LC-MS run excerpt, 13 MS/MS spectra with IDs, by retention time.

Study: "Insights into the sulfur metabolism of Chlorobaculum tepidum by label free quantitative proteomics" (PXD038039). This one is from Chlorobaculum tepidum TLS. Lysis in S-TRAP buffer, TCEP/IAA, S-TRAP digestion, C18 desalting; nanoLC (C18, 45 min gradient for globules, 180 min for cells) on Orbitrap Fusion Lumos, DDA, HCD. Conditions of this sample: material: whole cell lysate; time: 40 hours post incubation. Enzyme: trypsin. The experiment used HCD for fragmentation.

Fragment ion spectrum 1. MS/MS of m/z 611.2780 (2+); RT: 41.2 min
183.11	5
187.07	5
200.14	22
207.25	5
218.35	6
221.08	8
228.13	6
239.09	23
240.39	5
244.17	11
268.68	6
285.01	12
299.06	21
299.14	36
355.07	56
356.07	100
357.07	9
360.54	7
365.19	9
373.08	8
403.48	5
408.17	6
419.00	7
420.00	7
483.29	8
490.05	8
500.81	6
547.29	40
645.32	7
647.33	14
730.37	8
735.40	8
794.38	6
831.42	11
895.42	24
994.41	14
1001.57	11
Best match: YYTM[Oxidation]GDQTVK (90%)
Molecular formula: C53H80N12O19S
Mass error: +2.5 ppm
Matched intensity: 18%
Backbone bonds with an ion: 3 of 9
Source protein: ABC transporter, ATP-binding protein (CT1349, Q8KCR4)
Fragment annotation:
- 299.14: a2
- 647.33: y6
- 730.37: y7-CH4SO
- 794.38: y7
- 831.42: y8-CH4SO
- 895.42: y8

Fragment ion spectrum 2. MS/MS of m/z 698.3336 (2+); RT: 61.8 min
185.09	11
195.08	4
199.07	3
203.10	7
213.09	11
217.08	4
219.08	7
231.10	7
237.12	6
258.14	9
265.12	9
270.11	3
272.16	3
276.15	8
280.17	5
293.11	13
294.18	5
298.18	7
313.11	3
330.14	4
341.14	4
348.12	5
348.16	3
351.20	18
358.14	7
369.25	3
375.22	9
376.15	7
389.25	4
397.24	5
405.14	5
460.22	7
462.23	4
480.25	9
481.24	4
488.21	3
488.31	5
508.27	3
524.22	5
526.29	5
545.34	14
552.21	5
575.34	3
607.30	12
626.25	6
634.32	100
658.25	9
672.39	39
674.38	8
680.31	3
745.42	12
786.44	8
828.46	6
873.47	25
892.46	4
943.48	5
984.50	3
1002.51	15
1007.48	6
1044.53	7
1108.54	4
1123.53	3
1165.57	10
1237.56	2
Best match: ETYESNPSLVEK (99%)
Molecular formula: C60H94N14O24
Mass error: -2.8 ppm
Matched intensity: 34%
Backbone bonds with an ion: 9 of 11
Source protein: 3-oxoadipate enol-lactonase, putative (CT1908, Q8KB81)
Fragment annotation:
- 203.10: a2
- 213.09: b2-H2O
- 231.10: b2
- 258.14: y2-H2O
- 276.15: y2
- 280.17: int. PSL-H2O
- 298.18: int. PSL
- 375.22: y3
- 376.15: b3-H2O
- 397.24: int. PSLV
- 488.31: y4
- 526.29: int. PSLVE
- 575.34: y5
- 672.39: y6
- 786.44: y7
- 873.47: y8
- 984.50: y9-H2O
- 1002.51: y9
- 1165.57: y10
Another precursor seems to contribute: ASETDM[Oxidation]AEGVITR (2+), giving y3 389.25, y5 545.34, y6 674.38, y7 745.42, y8 892.46, y9 1007.48, y10 1108.54

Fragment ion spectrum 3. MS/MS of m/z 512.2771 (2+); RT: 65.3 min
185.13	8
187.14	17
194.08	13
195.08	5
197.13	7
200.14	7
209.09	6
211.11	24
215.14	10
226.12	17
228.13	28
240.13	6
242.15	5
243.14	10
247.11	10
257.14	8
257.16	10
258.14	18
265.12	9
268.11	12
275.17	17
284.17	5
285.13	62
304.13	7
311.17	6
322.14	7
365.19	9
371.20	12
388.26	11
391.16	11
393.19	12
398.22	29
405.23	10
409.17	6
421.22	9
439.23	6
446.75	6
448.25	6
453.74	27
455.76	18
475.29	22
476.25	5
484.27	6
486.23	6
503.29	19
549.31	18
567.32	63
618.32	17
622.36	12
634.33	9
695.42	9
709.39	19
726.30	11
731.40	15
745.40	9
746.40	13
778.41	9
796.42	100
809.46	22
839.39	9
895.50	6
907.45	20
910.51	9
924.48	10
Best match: VQSSFSLQK (99%)
Molecular formula: C45H74N12O15
Mass error: -0.0 ppm
Matched intensity: 38%
Backbone bonds with an ion: 7 of 8
Source protein: ABC transporter permease (CT1102, Q8KDF0)
Fragment annotation:
- 200.14: a2
- 211.11: b2-NH3
- 228.13: b2
- 257.16: y2-H2O
- 258.14: y2-NH3
- 275.17: y2
- 304.13: int. SSF-H2O
- 322.14: int. SSF
- 388.26: y3
- 409.17: int. SSFS
- 453.74: y8-H2O++
- 475.29: y4
- 476.25: int. FSLQ
- 622.36: y5
- 709.39: y6
- 778.41: y7-H2O
- 796.42: y7
- 907.45: y8-NH3
- 924.48: y8

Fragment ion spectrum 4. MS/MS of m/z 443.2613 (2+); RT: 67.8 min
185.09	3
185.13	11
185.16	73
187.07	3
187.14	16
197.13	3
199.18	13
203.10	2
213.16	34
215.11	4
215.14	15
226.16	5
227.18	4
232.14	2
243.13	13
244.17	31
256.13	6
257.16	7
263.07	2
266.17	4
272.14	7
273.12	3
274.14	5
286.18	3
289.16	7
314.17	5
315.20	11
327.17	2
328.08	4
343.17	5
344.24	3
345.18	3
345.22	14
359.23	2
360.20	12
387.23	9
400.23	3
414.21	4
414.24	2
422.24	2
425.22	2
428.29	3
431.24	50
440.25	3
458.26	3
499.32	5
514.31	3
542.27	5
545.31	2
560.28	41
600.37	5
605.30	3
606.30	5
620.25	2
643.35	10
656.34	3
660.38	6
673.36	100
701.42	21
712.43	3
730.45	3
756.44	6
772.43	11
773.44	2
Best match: LVLEAAGGR (99%)
Molecular formula: C38H68N12O12
Mass error: +0.1 ppm
Matched intensity: 60%
Backbone bonds with an ion: 7 of 8
Source protein: Iron-sulfur cluster-binding protein (CT2146, Q8KAL0)
Fragment annotation:
- 185.16: a2
- 213.16: b2
- 215.11: y2-NH3
- 215.14: int. LE-CO
- 232.14: y2
- 243.13: int. LE
- 272.14: y3-NH3
- 289.16: y3
- 314.17: int. LEA
- 343.17: y4-NH3
- 360.20: y4
- 414.21: y5-NH3
- 431.24: y5
- 542.27: y6-H2O
- 560.28: y6
- 656.34: y7-NH3
- 673.36: y7
- 772.43: y8
Another precursor seems to contribute: AITTAIAPK (2+), giving b2 185.13, y2 244.17, b3 286.18, y3 315.20, y4 428.29, b5 458.26, y5 499.32, y6 600.37, y7 701.42

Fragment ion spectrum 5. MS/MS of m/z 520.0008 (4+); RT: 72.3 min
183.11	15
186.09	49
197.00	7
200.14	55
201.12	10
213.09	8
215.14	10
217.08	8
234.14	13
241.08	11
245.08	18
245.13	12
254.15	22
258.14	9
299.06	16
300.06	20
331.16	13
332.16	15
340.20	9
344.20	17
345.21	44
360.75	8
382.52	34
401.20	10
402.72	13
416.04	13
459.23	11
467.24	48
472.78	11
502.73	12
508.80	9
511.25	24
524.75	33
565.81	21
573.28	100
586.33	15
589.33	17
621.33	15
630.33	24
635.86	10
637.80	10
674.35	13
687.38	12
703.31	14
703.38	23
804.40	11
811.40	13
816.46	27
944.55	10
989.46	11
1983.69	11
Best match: KSPFVDEEPDEDGSTIRR (90%)
Molecular formula: C87H137N25O34
Mass error: -0.9 ppm
Matched intensity: 35%
Backbone bonds with an ion: 7 of 17
Source protein: Uncharacterized protein (CT1940, Q8KB51)
Fragment annotation:
- 332.16: int. SPF
- 344.20: int. PFV
- 345.21: y6++
- 382.52: y10+++
- 402.72: y7++
- 459.23: int. PFVD
- 467.24: y8++
- 524.75: y9++
- 573.28: y10++
- 637.80: y11++
- 674.35: b6
Another precursor seems to contribute: ANLEDAKLNGANLSK (3+), giving b2 186.09, y2 234.14, y6 589.33, y7 703.38, y8 816.46, y9 944.55

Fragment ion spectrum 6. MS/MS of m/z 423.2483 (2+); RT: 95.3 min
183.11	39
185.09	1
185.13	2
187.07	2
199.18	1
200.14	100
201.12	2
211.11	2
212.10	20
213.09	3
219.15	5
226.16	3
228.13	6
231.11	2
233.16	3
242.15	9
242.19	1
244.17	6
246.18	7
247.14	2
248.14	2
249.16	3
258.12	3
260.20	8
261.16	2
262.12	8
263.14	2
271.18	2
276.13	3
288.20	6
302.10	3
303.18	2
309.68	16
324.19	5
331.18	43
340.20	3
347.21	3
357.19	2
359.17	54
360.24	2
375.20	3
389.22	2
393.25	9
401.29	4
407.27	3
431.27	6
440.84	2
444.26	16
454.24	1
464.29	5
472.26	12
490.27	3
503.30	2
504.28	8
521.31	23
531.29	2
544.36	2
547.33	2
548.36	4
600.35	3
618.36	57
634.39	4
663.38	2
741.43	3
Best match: NLPGGFIK (99%)
Molecular formula: C40H64N10O10
Mass error: +1.6 ppm
Matched intensity: 58%
Backbone bonds with an ion: 5 of 7
Source protein: Carboxyl-terminal protease (ctpA-1, Q8KD83)
Fragment annotation:
- 200.14: a2
- 211.11: b2-NH3
- 212.10: int. PGG
- 228.13: b2
- 242.19: y2-H2O
- 260.20: y2
- 261.16: y5++
- 262.12: int. GGF
- 309.68: y6++
- 359.17: int. PGGF
- 375.20: int. GGFI
- 407.27: y3
- 464.29: y4
- 472.26: int. PGGFI
- 504.28: y5-NH3
- 521.31: y5
- 618.36: y6

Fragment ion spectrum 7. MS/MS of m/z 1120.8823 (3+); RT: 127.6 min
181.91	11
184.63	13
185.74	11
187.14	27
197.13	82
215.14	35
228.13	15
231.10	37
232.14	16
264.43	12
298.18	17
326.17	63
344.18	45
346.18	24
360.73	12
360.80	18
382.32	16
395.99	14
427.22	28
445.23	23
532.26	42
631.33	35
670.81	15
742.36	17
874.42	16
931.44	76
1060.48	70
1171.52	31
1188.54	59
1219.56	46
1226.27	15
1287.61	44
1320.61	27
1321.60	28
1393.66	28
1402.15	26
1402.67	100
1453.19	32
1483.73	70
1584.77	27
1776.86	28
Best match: ITELTPTAYREEAVSDTPVVQEGNEVWNGR (85%)
Molecular formula: C145H226N40O52
Mass error: -0.6 ppm
Matched intensity: 69%
Backbone bonds with an ion: 14 of 29
Source protein: Glucosamine inositolphosphorylceramide transferase 1 N-terminal domain-containing protein (CT0220, Q8KFV1)
Fragment annotation:
- 187.14: a2
- 197.13: b2-H2O
- 215.14: b2
- 228.13: int. VQ
- 231.10: int. TE
- 232.14: y2
- 298.18: int. TPV
- 326.17: b3-H2O
- 344.18: b3
- 346.18: y3
- 445.23: int. TELT
- 532.26: y4
- 631.33: y5
- 874.42: y7
- 931.44: y8
- 1060.48: y9
- 1171.52: y10-NH3
- 1188.54: y10
- 1287.61: y11
- 1393.66: y25-NH3++
- 1402.15: y25++
- 1483.73: y13
- 1584.77: y14
- 1776.86: b16

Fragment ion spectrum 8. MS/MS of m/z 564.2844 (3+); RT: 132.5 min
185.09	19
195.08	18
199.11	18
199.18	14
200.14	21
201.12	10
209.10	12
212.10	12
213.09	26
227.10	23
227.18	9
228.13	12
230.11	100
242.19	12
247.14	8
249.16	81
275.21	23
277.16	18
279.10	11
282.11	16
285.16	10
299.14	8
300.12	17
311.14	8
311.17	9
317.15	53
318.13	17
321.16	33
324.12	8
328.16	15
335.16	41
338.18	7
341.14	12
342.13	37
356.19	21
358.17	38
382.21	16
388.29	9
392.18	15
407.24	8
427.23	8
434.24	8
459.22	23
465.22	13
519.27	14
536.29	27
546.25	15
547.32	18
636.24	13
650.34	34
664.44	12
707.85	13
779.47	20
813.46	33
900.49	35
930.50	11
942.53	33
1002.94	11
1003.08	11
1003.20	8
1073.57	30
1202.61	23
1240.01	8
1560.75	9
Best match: YIDPEMYDYLLKK (99%)
Molecular formula: C80H119N15O23S
Mass error: -0.6 ppm
Matched intensity: 29%
Backbone bonds with an ion: 9 of 12
Source protein: GTP pyrophosphokinase (relA, Q8KC80)
Fragment annotation:
- 249.16: a2
- 275.21: y2
- 277.16: b2
- 324.12: int. DPE-H2O
- 342.13: int. DPE
- 388.29: y3
- 392.18: b3
- 636.24: int. PEMYD
- 650.34: y10++
- 664.44: y5
- 707.85: y11++
- 779.47: y6
- 942.53: y7
- 1073.57: y8
- 1202.61: y9

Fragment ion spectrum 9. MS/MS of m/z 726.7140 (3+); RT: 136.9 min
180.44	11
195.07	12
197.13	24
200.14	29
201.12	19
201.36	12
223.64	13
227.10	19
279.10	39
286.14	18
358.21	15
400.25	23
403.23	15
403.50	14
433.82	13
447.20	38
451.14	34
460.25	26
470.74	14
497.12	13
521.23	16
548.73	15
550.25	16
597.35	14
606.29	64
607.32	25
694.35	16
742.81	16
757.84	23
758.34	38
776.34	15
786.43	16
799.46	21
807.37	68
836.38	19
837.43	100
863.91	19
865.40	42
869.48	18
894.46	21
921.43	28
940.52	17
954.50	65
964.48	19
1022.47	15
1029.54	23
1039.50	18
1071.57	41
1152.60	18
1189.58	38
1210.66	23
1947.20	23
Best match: AAQPPDHPVLLAMPETSYLK (90%)
Molecular formula: C99H156N24O29S
Mass error: +0.5 ppm
Matched intensity: 18%
Backbone bonds with an ion: 5 of 19
Source protein: Uncharacterized protein (CT1213, Q8KD42)
Fragment annotation:
- 837.43: y7
- 954.50: y17++
- 1022.47: y9-NH3
- 1039.50: y9
- 1152.60: y10
- 1210.66: b12

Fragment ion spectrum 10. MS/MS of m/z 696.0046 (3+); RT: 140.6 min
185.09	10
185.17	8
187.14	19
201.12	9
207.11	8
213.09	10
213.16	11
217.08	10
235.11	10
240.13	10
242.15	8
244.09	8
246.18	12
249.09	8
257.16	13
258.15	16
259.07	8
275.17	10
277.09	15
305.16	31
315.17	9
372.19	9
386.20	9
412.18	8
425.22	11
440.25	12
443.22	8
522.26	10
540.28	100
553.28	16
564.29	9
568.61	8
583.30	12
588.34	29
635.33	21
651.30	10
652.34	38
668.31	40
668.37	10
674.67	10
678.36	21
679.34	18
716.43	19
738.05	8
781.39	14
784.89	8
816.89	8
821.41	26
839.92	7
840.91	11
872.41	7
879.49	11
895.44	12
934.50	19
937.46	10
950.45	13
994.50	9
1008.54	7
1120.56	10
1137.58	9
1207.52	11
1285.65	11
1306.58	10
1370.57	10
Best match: M[Oxidation]ELQHFFEEYKALEQK (99%)
Molecular formula: C95H140N22O29S
Mass error: +2.0 ppm
Matched intensity: 27%
Backbone bonds with an ion: 8 of 15
Source protein: inorganic diphosphatase (ppa, Q8KE67)
Fragment annotation:
- 213.09: b2-CH4SO
- 249.09: a2
- 257.16: y2-H2O
- 258.15: y2-NH3
- 259.07: b2-H2O
- 275.17: y2
- 277.09: b2
- 386.20: y3-H2O
- 440.25: y7++
- 588.34: y5
- 674.67: prec-CH4SO+++
- 716.43: y6
- 784.89: y12++
- 839.92: y13-H2O++
- 879.49: y7
- 1008.54: y8
- 1120.56: y9-NH3
- 1137.58: y9
- 1207.52: b9
- 1306.58: b10-CH4SO
- 1370.57: b10

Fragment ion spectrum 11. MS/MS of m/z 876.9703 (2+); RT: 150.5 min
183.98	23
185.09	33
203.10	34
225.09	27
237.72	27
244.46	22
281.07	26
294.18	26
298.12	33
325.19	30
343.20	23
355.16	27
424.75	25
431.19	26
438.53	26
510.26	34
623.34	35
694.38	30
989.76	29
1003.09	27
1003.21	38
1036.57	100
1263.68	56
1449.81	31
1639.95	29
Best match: TTTSVNIAASIAISEFK (99%)
Molecular formula: C77H129N19O27
Mass error: -2.6 ppm
Matched intensity: 49%
Backbone bonds with an ion: 8 of 16
Source protein: ATPase, ParA family (CT1852, Q8KBD6)
Fragment annotation:
- 185.09: b2-H2O
- 203.10: b2
- 294.18: y2
- 343.20: int. IAAS
- 510.26: y4
- 623.34: y5
- 694.38: y6
- 1036.57: y10
- 1263.68: y12
- 1449.81: y14

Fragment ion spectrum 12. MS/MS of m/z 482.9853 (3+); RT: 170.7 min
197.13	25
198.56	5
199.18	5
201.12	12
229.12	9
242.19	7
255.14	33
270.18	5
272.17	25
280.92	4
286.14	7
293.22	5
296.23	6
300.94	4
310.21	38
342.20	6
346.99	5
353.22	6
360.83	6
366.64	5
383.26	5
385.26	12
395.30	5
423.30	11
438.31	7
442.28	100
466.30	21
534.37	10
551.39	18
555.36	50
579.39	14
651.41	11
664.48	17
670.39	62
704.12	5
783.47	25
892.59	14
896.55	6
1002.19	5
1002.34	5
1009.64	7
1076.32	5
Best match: LKPVIILDLGLPR (99%)
Molecular formula: C69H123N17O16
Mass error: +0.5 ppm
Matched intensity: 83%
Backbone bonds with an ion: 9 of 12
Source protein: Glutamyl-tRNA reductase (hemA, Q93ST4)
Fragment annotation:
- 197.13: int. PV
- 201.12: int. LD-CO
- 229.12: int. LD
- 242.19: b2
- 255.14: y2-NH3
- 272.17: y2
- 286.14: int. DLG
- 310.21: int. PVI
- 342.20: int. ILD
- 385.26: y3
- 423.30: int. PVII
- 438.31: b4
- 442.28: y4
- 534.37: b5-NH3
- 551.39: b5
- 555.36: y5
- 579.39: b11-H2O++
- 651.41: int. PVIILD
- 664.48: b6
- 670.39: y6
- 783.47: y7
- 892.59: b8
- 896.55: y8
- 1009.64: y9

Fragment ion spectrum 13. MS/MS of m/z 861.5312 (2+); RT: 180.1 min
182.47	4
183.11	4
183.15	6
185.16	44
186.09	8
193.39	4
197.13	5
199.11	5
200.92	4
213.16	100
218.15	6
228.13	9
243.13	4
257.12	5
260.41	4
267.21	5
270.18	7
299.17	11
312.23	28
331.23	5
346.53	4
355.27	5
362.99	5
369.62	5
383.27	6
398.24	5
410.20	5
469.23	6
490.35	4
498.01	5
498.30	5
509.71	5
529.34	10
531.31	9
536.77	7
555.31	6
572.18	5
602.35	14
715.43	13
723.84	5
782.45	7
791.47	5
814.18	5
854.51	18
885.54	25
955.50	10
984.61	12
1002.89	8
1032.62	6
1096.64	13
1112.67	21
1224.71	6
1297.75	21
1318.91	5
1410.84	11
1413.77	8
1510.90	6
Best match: VLVLGQGAVGILAAELAK (99%)
Molecular formula: C79H140N20O22
Mass error: +1.6 ppm
Matched intensity: 62%
Backbone bonds with an ion: 11 of 17
Source protein: 2-desacetyl-2-hydroxyethyl bacteriochlorophyllide A dehydrogenase (bchC, Q8KCJ7)
Fragment annotation:
- 185.16: a2
- 186.09: int. GQ
- 213.16: b2
- 218.15: y2
- 228.13: int. GAV
- 243.13: int. EL
- 257.12: int. QGA
- 270.18: int. VLG
- 299.17: int. LGQ
- 312.23: b3
- 331.23: y3
- 383.27: int. LVLG
- 398.24: int. VLGQ
- 531.31: y5
- 602.35: y6
- 715.43: y7
- 885.54: y9
- 984.61: y10
- 1112.67: y12
- 1297.75: y14
- 1410.84: y15